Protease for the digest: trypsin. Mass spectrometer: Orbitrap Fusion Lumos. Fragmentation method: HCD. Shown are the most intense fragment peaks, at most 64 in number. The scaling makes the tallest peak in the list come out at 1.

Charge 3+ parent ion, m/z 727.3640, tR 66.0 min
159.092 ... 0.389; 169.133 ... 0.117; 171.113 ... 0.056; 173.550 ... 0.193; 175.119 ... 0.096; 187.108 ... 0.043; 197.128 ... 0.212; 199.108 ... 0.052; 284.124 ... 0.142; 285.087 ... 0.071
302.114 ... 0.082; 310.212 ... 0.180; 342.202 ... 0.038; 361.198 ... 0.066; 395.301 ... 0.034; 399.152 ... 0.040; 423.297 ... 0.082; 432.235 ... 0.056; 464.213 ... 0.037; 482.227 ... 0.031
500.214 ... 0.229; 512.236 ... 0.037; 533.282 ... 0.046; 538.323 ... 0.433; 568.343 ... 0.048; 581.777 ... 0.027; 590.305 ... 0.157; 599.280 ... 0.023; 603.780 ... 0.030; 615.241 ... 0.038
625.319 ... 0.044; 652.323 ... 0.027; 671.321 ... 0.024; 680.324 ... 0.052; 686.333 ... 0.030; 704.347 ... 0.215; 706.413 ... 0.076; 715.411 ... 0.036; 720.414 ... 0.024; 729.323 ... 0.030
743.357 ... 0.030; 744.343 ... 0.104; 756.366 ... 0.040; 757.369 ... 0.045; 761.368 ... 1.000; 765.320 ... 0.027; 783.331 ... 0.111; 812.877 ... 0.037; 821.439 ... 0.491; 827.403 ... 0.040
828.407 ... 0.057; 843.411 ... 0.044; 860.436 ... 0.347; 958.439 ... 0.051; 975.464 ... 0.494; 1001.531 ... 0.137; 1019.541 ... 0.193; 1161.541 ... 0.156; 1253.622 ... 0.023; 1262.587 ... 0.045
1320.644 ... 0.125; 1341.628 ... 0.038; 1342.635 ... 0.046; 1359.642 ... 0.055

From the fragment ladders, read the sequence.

The neutral mass is 2179.070 Da for the 3+ precursor at m/z 727.3640.

Starting from water plus a proton (19.018), the y series reads from the C-terminus:
y1 175.119: +156.101 = R
y2 361.198: +186.079 = W
y3 432.235: +71.037 = A
y4 533.282: +101.047 = T
y5 590.305: +57.023 = G
y6 704.347: +114.042 = N
y7 761.368: +57.021 = G
y8 860.436: +99.068 = V
y9 975.464: +115.028 = D
y10 1161.541: +186.077 = W
y11 1262.587: +101.046 = T
y12 1359.642: +97.055 = P
From the final y ion to the whole peptide (MH+): 820.44 = residues left unassigned

The b ions, taken from the N-terminus, build up from a proton (1.007):
b2 197.128: +196.121 = a gap (could be P + V, in either order)
b3 310.212: +113.084 = L/I
b4 423.297: +113.085 = L/I
b5 538.323: +115.026 = D
b7 706.413: +168.090 = a gap (could be A + P, in either order)
b8 821.439: +115.026 = D
b10 1019.541: +198.102 = a gap (could be P + T, in either order)
b12 1320.644: +301.103 = a gap (could be D + W, in either order)

That gives [gap 196.121]LLD[gap 168.090]DPTWDVGNGTAWR; these steps do not settle the rest. Leu and Ile weigh the same, so both are written L.

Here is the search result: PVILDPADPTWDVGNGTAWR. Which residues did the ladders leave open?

PV weighs 196.121, for the gap of 196.121.
PA weighs 168.090, for the gap of 168.090.
Total: 2179.070 Da calculated, 2179.070 Da from the precursor.

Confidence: 0.99
Peak assignments: 159.092 (imm W); 169.133 (a2); 171.113 (int PT-CO); 175.119 (y1); 197.128 (b2); 199.108 (int PT); 284.124 (int DPA); 302.114 (int WD); 310.212 (b3); 342.202 (int ILD); 361.198 (y2); 395.301 (a4); 399.152 (int DPAD); 423.297 (b4); 432.235 (y3); 482.227 (int PADPT); 500.214 (int DPTW); 533.282 (y4); 538.323 (b5); 590.305 (y5); 599.280 (int PTWDV); 671.321 (y12-H2O++); 680.324 (y12++); 686.333 (y6-H2O); 704.347 (y6); 706.413 (b7); 729.323 (y13-NH3++); 743.357 (y7-H2O); 744.343 (y7-NH3); 761.368 (y7); 812.877 (y15-H2O++); 821.439 (b8); 843.411 (y8-NH3); 860.436 (y8); 958.439 (y9-NH3); 975.464 (y9); 1001.531 (b10-H2O); 1019.541 (b10); 1161.541 (y10); 1262.587 (y11); 1320.644 (b12); 1341.628 (y12-H2O); 1342.635 (y12-H2O isotope); 1359.642 (y12)